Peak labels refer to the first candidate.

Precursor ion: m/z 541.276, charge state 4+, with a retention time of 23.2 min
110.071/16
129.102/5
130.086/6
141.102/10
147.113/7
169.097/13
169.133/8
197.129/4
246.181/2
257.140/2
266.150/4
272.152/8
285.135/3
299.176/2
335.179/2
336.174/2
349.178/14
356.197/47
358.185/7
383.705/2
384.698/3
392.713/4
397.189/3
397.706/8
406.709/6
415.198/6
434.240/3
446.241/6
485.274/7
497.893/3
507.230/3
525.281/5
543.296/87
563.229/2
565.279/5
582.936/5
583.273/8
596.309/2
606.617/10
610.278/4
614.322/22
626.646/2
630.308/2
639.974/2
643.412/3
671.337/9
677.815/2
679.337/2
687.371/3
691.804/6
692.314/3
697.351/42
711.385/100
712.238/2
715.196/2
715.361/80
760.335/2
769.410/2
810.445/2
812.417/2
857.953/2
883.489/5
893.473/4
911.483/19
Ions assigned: y1 +K (147.11); y2 +V (246.18); y6 (643.41); y15^2+ (857.95); y16^3+ +Y (626.65); b2 +HF (285.14); b4 +YD (563.23); b10^2+ (610.28); b11^2+ +Y (691.80); b12^2+ +H (760.34); b12^3+ (507.23); b14^3+ +VQ (582.94); b15^3+ +A (606.62); y1-H2O (129.10); y1-NH3 (130.09); a2 (257.14); immonium H (110.07); b14^3+ isotope (583.27)
Interpretation: HFYDLSREGNYHVQAVVK
ID confidence: high
Elemental formula: C98H144N28O28; Calculated monoisotopic mass: 2161.0705 Da; Matched intensity: 13%; Protein: Molecular chaperone (Amuc_1789, B2UMQ1); Protein positions: 103-120; Species: Akkermansia muciniphila; Neutral mass: 2161.075 Da
Likely interfering peptide: KADGLETPVPAPPAMK, 3+, precursor 541.29. Ions: y4 (446.24); b5 (485.27); y5 (543.30); y7 (711.39); b7 (715.36); b8 (812.42); b9 (911.48)

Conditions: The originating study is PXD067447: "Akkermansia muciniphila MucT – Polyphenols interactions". Sample from Akkermansia muciniphila ATCC BAA-835. Conditions of this sample: strain: MucT (ATCC BAA-835); material: cells; medium: basal medium; treatment: vehicle control; time: 12 h. The peptides result from digestion with trypsin. Acquisition: HCD on Orbitrap Exploris 480.